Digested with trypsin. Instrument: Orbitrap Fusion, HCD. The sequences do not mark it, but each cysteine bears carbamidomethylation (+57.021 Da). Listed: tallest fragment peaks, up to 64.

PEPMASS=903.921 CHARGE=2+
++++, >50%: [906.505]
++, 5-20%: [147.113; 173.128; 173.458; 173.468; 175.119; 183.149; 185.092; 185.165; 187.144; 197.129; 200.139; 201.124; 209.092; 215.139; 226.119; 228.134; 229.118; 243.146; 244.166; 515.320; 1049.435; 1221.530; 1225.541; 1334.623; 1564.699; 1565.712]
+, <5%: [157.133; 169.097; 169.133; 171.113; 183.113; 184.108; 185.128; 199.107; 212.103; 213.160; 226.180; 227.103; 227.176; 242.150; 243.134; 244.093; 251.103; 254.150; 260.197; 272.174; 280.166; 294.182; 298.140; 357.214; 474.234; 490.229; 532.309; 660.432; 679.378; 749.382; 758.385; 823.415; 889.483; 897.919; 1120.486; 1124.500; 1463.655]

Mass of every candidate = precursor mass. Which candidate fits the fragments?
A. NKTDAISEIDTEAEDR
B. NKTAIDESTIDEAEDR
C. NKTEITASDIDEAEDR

Candidate C, NKTEITASDIDEAEDR.

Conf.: very strong, 99%
Interpreted peaks: 175.119 y1 | 226.119 b2-NH3 | 243.146 b2 | 490.229 y4 | 1049.435 y9 | 1120.486 y10 | 1221.530 y11 | 1334.623 y12 | 1463.655 y13 | 1564.699 y14 | 1565.712 y14 iso1